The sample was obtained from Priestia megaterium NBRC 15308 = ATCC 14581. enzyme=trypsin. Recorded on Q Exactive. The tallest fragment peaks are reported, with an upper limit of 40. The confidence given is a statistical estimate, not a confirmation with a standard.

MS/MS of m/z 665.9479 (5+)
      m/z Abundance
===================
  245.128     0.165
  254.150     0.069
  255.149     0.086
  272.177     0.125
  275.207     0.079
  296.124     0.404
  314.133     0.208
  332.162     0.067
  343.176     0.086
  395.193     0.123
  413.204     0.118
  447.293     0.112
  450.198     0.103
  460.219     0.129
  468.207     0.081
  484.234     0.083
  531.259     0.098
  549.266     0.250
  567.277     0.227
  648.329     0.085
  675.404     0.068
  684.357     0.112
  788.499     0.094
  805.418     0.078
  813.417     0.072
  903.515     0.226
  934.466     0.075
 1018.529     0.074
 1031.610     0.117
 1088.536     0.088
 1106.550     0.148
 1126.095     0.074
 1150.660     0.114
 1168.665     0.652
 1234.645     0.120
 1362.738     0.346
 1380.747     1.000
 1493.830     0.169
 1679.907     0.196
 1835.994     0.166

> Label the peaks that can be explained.
- y2 +KK, 275.207
- y4 +TA, 447.293
- y6 +VE, 675.404
- y8 +DI, 903.515
- y9 +K, 1031.610
- y10 +H, 1168.665
- y12 +PD, 1380.747
- y13 +L, 1493.830
- y14 +W, 1679.907
- y16 +GV, 1835.994
- y18^2 +AE, 1018.529
- y20^2 +SQ, 1126.095
- b5, 484.234
- b7 +TV, 684.357
- y10-18, 1150.660
- y12-18, 1362.738
- b3-18, 254.150
- b6-18, 567.277
- b8-18, 813.417
- int FP, 245.128
- int PDT-18, 296.124
- int PDT, 314.133
- int PFS, 332.162
- int GVW, 343.176
- int PDTV, 413.204
- int PFSQ, 460.219
- int PFSQA, 531.259

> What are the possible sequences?
VTAPDTVFPFSQAEGVWLPDHKDIVETAKK, near certain

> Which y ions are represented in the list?
y2, y4, y6, y8, y9, y10, y12, y13, y14, y16, y18 and y20.